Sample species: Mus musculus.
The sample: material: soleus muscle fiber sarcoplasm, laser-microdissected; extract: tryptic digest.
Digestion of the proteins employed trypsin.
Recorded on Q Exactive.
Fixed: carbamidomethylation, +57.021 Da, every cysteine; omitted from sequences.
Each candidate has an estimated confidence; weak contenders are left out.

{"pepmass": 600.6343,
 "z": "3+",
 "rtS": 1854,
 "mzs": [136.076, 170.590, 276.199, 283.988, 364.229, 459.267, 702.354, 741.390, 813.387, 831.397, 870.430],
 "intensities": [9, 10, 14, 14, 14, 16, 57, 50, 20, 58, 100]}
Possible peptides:
- VRELENEVENEQK(+27.99)R | toss-up
Measured neutral mass: 1798.881 Da
Interpreted peaks:
459.267,y_3
702.354,y_5
741.390,b_6
813.387,b_13 2+
831.397,y_6
870.430,b_7